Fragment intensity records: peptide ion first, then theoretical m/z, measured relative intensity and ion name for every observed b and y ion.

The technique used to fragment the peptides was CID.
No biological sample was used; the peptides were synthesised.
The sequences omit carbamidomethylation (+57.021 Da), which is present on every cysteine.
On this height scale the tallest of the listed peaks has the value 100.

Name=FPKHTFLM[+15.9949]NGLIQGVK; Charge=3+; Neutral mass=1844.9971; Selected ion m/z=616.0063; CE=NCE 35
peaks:
187.115(1) b3²⁺
216.134(2) y4²⁺
245.128(5) b2
246.181(3) y2
303.203(11) y3
306.169(1) b5²⁺
329.218(3) y6²⁺
373.223(7) b3
379.703(7) b6²⁺
431.261(18) y4
436.245(26) b7²⁺
488.268(31) y9²⁺
509.763(37) b8²⁺
510.282(25) b4
544.345(51) y5
566.784(62) b9²⁺
595.295(100) b10²⁺
618.344(1) y11²⁺
651.837(20) b11²⁺
657.429(27) y6
668.868(21) y12²⁺
708.379(26) b12²⁺
714.451(44) y7
737.398(27) y13²⁺
758.398(30) b6
772.408(22) b13²⁺
800.919(22) b14²⁺
801.445(36) y14²⁺
828.494(58) y8
849.972(43) y15²⁺
850.453(43) b15²⁺
871.482(17) b7
975.529(18) y9
1018.518(3) b8
1088.613(3) y10
1132.561(1) b9
1235.682(1) y11
1302.666(1) b11
1336.729(1) y12
1415.750(1) b12

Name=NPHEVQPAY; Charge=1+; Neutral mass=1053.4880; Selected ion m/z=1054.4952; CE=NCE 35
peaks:
349.162(1) b3
350.171(3) y3
478.204(3) b4
478.230(3) y4
577.273(5) b5
577.298(5) y5
705.331(18) b6
706.341(2) y6
802.384(1) b7
843.400(100) y7
873.421(4) b8
940.452(4) y8

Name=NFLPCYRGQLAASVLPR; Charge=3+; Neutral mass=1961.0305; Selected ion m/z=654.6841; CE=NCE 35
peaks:
262.119(7) b2
272.172(1) y2
286.182(1) y5²⁺
357.219(3) y7²⁺
375.203(26) b3
385.256(3) y3
472.255(1) b4
476.229(1) b7²⁺
484.324(2) y4
504.740(1) b8²⁺
506.301(1) y10²⁺
568.769(3) b9²⁺
571.356(4) y5
584.352(1) y11²⁺
625.311(3) b10²⁺
632.286(1) b5
642.393(4) y6
665.883(1) y12²⁺
696.348(5) b12²⁺
713.430(3) y7
739.864(1) b13²⁺
745.898(1) y13²⁺
789.398(1) b14²⁺
794.425(100) y14²⁺
795.349(29) b6
826.515(1) y8
845.940(3) b15²⁺
850.967(23) y15²⁺
894.467(1) b16²⁺
924.501(1) y16²⁺
951.451(1) b7
954.573(1) y9
1008.472(1) b8
1011.595(1) y10
1136.531(1) b9
1320.652(1) b11
1391.689(1) b12